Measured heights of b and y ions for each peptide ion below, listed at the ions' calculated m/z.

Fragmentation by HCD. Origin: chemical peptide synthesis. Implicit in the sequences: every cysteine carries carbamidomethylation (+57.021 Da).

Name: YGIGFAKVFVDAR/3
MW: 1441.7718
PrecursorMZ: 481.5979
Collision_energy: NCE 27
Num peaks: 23
175.119 3 y1
221.092 24 b2
246.156 61 y2
304.164 3 y5 2+
334.176 3 b3
361.183 10 y3
391.198 2 b4
417.745 6 y7 2+
453.264 9 y8 2+
460.251 14 y4
526.798 12 y9 2+
555.309 87 y10 2+
607.320 35 y5
609.303 2 b6
611.851 35 y11 2+
640.362 100 y12 2+
706.388 27 y6
737.398 3 b7
834.483 7 y7
836.466 4 b8
905.520 6 y8
983.535 1 b9
1109.610 2 y10

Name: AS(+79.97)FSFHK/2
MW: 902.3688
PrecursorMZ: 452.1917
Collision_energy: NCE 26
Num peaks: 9
147.113 38 y1
239.043 10 b2
259.640 2 y4 2+
284.172 27 y2
333.174 15 y5 2+
416.673 10 y6 2+
431.240 24 y3
518.272 100 y4
665.341 33 y5

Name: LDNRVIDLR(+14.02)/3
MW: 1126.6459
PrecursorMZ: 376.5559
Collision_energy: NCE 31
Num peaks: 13
189.135 11 y1
229.118 2 b2
250.135 2 b4 2+
302.219 100 y2
393.253 1 y6 2+
417.246 11 y3
450.275 33 y7 2+
499.262 8 b4
507.788 31 y8 2+
530.330 7 y4
598.331 36 b5
629.398 6 y5
826.442 2 b7

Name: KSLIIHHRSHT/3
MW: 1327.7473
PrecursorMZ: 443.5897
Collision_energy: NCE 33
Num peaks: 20
120.066 45 y1
129.066 3 y2 2+
216.134 5 b2
257.124 10 y2
319.162 17 y5 2+
329.218 2 b3
344.156 5 y3
346.726 2 b6 2+
387.691 41 y6 2+
442.302 5 b4
444.233 60 y7 2+
500.258 17 y4
500.775 22 y8 2+
557.317 29 y9 2+
600.833 100 y10 2+
605.352 3 b10 2+
637.316 50 y5
774.375 33 y6
887.459 12 y7
1000.544 3 y8

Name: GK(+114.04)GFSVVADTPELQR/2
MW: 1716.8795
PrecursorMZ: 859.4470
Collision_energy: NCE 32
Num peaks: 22
175.119 13 y1
300.167 21 b2
303.178 7 y2
357.188 11 b3
416.262 12 y3
504.257 14 b4
545.304 2 y4
591.289 8 b5
642.357 40 y5
690.357 16 b6
743.405 91 y6
789.425 9 b7
858.432 32 y7
860.462 3 b8
929.469 88 y8
975.489 3 b9
1028.537 100 y9
1076.537 3 b10
1127.605 35 y10
1214.638 70 y11
1361.706 21 y12
1418.727 67 y13

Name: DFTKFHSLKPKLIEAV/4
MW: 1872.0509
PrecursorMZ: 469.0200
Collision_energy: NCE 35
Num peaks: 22
118.086 100 y1
189.123 27 y2
263.103 25 b2
364.150 7 b3
388.690 12 b6 2+
432.206 11 b7 2+
443.915 4 b11 3+
481.610 7 b12 3+
492.245 6 b4
519.305 7 b13 3+
552.795 4 b9 2+
562.319 8 b14 3+
585.998 4 b15 3+
601.322 6 b10 2+
639.314 6 b5
665.369 7 b11 2+
691.414 3 y12 2+
721.911 9 b12 2+
776.373 7 b6
778.453 3 b13 2+
976.489 5 b8
1104.584 5 b9

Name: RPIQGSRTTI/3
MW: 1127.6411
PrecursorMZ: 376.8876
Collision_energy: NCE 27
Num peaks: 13
132.102 11 y1
233.150 2 y2
248.156 2 b4 2+
254.161 71 b2
367.245 64 b3
398.233 3 b7 2+
448.757 3 b8 2+
495.304 4 b4
499.281 19 b9 2+
552.325 2 b5
577.330 10 y5
634.352 100 y6
762.410 11 y7

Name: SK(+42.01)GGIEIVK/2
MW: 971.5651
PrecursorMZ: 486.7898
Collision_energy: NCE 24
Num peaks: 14
147.113 35 y1
246.181 17 y2
258.145 42 b2
315.166 7 b3
359.265 8 y3
372.188 2 b4
485.272 3 b5
488.308 9 y4
601.392 2 y5
614.314 6 b6
658.413 8 y6
715.435 100 y7
727.398 11 b7
826.467 10 b8

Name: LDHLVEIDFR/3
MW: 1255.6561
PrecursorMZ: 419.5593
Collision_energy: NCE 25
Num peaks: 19
175.119 9 y1
219.111 3 y3 2+
229.118 4 b2
275.653 8 y4 2+
289.668 3 b5 2+
322.187 100 y2
354.190 9 b6 2+
366.177 33 b3
437.214 91 y3
479.261 32 b4
514.780 2 y8 2+
550.298 38 y4
572.293 10 y9 2+
578.330 30 b5
679.341 23 y5
707.372 51 b6
778.409 4 y6
820.456 1 b7
891.493 3 y7

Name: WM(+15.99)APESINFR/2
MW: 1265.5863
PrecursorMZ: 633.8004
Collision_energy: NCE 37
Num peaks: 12
175.119 14 y1
322.187 5 y2
334.122 31 b2
405.159 7 b3
431.725 12 y7 2+
436.230 9 y3
549.314 6 y4
636.346 35 y5
765.389 15 y6
862.442 100 y7
933.479 81 y8
1080.514 6 y9

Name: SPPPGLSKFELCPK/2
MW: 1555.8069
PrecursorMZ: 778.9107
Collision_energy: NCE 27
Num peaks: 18
185.092 20 b2
244.166 14 y2
282.145 8 b3
404.196 2 y3
517.280 3 y4
549.303 1 b6
589.816 1 y10 2+
638.342 5 y11 2+
657.332 2 b12 2+
686.868 100 y12 2+
735.395 23 y13 2+
793.391 2 y6
921.486 1 y7
1008.518 4 y8
1178.624 2 y10
1275.677 16 y11
1313.656 5 b12
1372.729 33 y12

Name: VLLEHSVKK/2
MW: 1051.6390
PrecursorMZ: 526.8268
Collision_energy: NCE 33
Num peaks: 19
147.113 28 y1
213.160 50 b2
275.208 12 y2
299.687 7 y5 2+
326.244 7 b3
364.208 4 y6 2+
374.276 4 y3
420.751 33 y7 2+
455.286 2 b4
461.308 16 y4
477.293 50 y8 2+
592.345 6 b5
598.367 35 y5
679.377 14 b6
727.410 46 y6
778.446 7 b7
840.494 100 y7
906.541 5 b8
953.578 18 y8

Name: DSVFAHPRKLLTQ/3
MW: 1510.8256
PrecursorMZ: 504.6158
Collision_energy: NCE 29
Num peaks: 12
147.076 7 y1
203.066 12 b2
248.124 4 y2
302.135 3 b3
428.274 4 y7 2+
496.804 11 y8 2+
532.322 23 y9 2+
605.856 100 y10 2+
655.391 41 y11 2+
683.385 2 b12 2+
698.907 3 y12 2+
855.541 6 y7

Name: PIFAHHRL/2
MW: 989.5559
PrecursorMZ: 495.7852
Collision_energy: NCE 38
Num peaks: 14
132.102 7 y1
211.144 34 b2
281.664 19 y4 2+
288.203 13 y2
317.183 7 y5 2+
358.213 9 b3
390.717 11 y6 2+
425.262 30 y3
429.250 2 b4
447.259 3 y7 2+
562.321 28 y4
633.358 38 y5
780.426 100 y6
893.510 22 y7